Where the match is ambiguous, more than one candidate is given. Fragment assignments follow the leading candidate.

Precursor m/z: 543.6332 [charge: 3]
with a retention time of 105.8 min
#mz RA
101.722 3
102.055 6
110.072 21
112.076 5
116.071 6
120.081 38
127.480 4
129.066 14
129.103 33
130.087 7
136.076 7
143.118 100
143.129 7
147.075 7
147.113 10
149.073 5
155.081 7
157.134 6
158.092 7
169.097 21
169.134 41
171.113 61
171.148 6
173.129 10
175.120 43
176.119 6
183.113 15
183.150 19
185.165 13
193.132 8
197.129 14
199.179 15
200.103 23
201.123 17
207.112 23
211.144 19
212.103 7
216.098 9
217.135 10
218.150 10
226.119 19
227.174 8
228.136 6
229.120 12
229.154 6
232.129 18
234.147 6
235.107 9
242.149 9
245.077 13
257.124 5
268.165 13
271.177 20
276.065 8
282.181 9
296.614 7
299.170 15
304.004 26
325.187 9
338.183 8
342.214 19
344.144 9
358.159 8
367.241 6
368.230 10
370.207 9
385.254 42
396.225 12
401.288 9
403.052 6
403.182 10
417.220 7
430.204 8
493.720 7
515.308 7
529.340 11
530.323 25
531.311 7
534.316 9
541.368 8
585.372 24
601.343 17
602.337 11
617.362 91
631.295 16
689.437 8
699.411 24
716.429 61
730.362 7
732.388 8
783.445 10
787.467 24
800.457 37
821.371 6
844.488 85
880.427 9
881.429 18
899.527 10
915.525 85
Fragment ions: {"y1": 175.12, "y3": 385.25, "y3++": 193.13, "y5": 585.37, "y6": 699.41, "y7": 800.46, "y8": 899.53, "b4": 403.18, "b6": 631.30, "b7": 730.36, "y1-NH3": 158.09, "y2-NH3": 271.18, "y3-NH3": 368.23, "y7-NH3": 783.45, "a2": 147.08, "imm(E)": 102.06}
Candidates, best first: {"SSLDEVVVTNSIPLR": "98%"}
Mods: none
Bond coverage: 8 of 14
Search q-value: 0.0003
Taxon: Helicobacter cinaedi

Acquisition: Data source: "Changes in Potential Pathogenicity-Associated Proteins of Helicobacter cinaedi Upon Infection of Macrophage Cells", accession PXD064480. Origin (species): Helicobacter cinaedi CCUG 18818 = ATCC BAA-847. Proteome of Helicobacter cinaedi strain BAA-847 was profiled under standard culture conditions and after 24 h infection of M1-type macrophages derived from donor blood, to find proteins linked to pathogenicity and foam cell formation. The proteins underwent trypsin digestion. Spectra from Q Exactive HF.